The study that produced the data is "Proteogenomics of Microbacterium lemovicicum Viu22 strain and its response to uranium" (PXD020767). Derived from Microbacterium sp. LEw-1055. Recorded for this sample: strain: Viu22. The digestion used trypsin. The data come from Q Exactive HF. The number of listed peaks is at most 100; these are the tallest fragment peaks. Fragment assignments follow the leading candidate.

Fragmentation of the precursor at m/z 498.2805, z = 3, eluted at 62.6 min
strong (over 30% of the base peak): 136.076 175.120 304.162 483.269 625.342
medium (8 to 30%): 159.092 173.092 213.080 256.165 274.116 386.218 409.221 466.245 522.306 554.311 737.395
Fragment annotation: 175.120 = y1, 256.165 = b3, 386.218 = y4, 466.245 = y5-17, 483.269 = y5, 554.311 = y6, 625.342 = y7, 737.395 = b10-18
Call: VGVIGGAGGSLAAPGGPR - 90%
Elemental formula: C64H109N21O20
Calculated mass: 1491.8158 Da
Intensity explained: 64%
Bond coverage: 6 of 17
Measured neutral mass: 1491.820 Da